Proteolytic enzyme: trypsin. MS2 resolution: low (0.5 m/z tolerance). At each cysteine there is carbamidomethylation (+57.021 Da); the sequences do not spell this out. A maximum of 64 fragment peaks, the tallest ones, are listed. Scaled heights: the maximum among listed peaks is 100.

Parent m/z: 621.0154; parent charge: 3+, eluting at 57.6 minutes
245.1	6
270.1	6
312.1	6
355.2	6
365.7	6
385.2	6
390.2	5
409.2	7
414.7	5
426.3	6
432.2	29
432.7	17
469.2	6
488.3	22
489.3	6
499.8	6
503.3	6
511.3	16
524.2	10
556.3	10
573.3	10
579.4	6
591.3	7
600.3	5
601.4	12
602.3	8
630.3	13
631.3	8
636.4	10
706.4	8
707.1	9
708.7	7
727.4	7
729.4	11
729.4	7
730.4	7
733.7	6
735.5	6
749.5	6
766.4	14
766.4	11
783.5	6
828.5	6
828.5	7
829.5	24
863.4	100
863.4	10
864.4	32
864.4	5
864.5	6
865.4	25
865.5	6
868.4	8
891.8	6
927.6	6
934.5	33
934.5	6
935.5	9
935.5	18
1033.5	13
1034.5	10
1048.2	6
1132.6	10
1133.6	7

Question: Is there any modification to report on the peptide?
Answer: Negative.

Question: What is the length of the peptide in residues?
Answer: Length: 16 residues.

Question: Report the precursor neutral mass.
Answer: 1860.024 Da, which is the difference m/z − 1.00728 multiplied by 3.

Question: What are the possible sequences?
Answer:
* FAVVALQVVAPLEYWR	99%

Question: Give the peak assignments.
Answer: y3 at 524.2 | y5 at 766.4 | y6 at 863.4 | y6++ at 432.2 | y7 at 934.5 | y8 at 1033.5 | y9 at 1132.6 | b5 at 488.3 | b6 at 601.4 | b7 at 729.4 | b8 at 828.5 | b8++ at 414.7 | b9 at 927.6 | b10++ at 499.8 | a6 at 573.3 | b5 iso1 at 489.3 | y8 iso1 at 1034.5 | y9 iso1 at 1133.6

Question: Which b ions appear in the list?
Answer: b5, b6, b7, b8, b9 and b10.

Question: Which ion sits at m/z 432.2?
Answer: The m/z 432.2 peak is y6++, meaning the last 6 residues (PLEYWR), charge 2+.

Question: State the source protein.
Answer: Light-harvesting complex I LH38 proteins (P08976), residues 450 to 465 (shared; other genes: 3).